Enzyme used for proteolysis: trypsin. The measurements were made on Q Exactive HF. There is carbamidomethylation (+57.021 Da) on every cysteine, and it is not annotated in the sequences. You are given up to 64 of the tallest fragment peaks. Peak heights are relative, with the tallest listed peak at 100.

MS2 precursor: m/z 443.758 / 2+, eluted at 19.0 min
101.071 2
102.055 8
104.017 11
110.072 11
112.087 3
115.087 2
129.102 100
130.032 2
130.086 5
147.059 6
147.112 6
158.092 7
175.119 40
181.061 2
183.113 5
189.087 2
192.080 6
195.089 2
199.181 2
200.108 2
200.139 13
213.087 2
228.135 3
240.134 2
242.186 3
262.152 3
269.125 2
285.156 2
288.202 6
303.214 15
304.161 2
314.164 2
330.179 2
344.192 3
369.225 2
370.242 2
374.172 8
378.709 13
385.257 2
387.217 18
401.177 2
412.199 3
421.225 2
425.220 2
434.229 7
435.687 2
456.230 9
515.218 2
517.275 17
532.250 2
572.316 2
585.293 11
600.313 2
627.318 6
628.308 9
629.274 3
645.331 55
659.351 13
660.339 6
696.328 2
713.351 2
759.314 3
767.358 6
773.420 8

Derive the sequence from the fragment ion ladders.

Precursor record: m/z 443.758 | charge 2+ | neutral mass 885.501 Da.

y series, reading in from the C-terminus, initial value water plus a proton (19.018):
y1 175.119: +156.101 = R
y2 304.161: +129.042 = E
y4 517.275: +213.114 = tentatively G + R, or N + V, order unknown
y5 645.331: +128.056 = Q
y6 773.420: +128.089 = K
Final y -> MH+: 113.09 = L/I

The b series goes from the N-terminus, and its starting value is a proton (1.007):
b2 242.186: +241.179 = tentatively K + L/I, order unknown
b3 370.242: +128.056 = Q

Together the steps give LKQ[gap 213.114]ER, with each open stretch written as its mass. L stands for leucine or isoleucine, which have the same mass.

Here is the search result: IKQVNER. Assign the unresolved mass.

213.114: VN, 213.111 by calculation
Calculated mass 885.503 Da; observed 885.501 Da.

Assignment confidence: 0.95
Peak assignments: 101.071 Imm-Q; 102.055 Imm-E; 112.087 Imm-R-NH3; 158.092 y1-NH3; 175.119 y1; 242.186 b2; 304.161 y2; 314.164 y5-H2O++; 370.242 b3; 387.217 y6++; 401.177 y3-NH3; 517.275 y4; 627.318 y5-H2O; 628.308 y5-NH3; 645.331 y5; 773.420 y6